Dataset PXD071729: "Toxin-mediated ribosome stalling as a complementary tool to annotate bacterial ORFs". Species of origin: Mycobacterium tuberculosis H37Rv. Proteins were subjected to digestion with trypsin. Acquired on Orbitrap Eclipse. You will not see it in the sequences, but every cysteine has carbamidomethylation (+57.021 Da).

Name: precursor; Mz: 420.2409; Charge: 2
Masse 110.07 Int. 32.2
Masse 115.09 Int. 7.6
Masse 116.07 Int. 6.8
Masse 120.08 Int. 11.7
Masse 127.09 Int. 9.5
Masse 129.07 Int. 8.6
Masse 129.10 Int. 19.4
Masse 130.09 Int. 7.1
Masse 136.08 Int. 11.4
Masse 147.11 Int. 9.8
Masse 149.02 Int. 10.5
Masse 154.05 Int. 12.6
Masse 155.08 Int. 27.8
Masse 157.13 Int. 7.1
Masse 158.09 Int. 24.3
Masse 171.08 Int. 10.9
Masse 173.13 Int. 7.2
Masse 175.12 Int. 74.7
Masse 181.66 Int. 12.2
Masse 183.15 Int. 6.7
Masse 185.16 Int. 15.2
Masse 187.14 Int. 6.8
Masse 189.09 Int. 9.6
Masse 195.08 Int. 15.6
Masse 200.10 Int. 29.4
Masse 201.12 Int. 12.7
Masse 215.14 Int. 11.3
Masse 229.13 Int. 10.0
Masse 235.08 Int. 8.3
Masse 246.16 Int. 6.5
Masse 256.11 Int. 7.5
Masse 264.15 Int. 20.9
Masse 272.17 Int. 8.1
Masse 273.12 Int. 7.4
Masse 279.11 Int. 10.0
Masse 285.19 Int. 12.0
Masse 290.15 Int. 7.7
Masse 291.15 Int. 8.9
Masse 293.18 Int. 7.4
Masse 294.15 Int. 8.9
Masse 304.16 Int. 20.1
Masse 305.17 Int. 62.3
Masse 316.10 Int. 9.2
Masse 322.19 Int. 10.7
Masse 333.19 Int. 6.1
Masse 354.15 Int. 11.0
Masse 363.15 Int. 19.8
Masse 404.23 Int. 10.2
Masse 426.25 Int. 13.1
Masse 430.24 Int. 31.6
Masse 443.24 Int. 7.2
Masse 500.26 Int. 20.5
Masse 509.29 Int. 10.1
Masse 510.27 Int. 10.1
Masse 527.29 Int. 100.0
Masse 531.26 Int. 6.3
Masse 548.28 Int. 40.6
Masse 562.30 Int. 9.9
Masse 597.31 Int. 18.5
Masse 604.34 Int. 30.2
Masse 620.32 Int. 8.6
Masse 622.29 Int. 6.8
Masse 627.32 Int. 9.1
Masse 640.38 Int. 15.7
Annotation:
- y1, 175.12
- y3, 333.19
- y4, 430.24
- y5, 527.29
- y5++, 264.15
- y6, 640.38
- b2, 129.07
- b3, 200.10
- y1-NH3, 158.09
- y5-H2O, 509.29
Best candidate: AGALPPGTR (99%)
Mods: none; Chemical formula: C36H62N12O11; Monoisotopic mass: 838.4661 Da; Explained intensity: 31%; Bonds covered: 6 of 8; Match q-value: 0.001; Protein's organism: Mycobacterium tuberculosis; Observed mass: 838.467 Da; Stretches of unproven order: A1-G2, G7-T8